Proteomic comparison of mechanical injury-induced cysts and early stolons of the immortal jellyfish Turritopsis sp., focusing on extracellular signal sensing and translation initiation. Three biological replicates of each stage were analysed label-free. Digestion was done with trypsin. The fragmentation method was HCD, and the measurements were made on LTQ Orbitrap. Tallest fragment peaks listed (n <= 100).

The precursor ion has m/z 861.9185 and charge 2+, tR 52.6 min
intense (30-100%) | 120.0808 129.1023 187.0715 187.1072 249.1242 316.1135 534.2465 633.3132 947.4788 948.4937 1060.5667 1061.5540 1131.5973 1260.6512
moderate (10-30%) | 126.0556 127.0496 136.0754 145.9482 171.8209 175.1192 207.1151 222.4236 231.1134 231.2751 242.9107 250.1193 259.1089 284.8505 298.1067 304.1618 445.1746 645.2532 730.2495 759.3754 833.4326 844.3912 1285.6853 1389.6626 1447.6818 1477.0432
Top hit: EFGEEALNSIELDQ(deam)K
How sure: 0.85
Modifications: deamidation on Q14
Monoisotopic mass: 1721.7996 Da
Precursor mass error: +13.3 ppm
Matched intensity: 51%
Backbone bonds with an ion: 8 of 14
Residues the ladder does not order: E1-G3, S9-I10, E11-D13, Q14-K15
Fragment ions: 633.3132 is y(5), 833.4326 is y(7), 947.4788 is y(8), 1060.5667 is y(9), 1131.5973 is y(10), 1260.6512 is y(11), 1389.6626 is y(12), 1447.6818 is b(13), 129.1023 is y(1)-H2O, 259.1089 is b(2)-H2O, 445.1746 is b(4)-H2O, 645.2532 is b(6)-H2O, 249.1242 is a(2), 187.0715 is internal-GE, 120.0808 is imm. F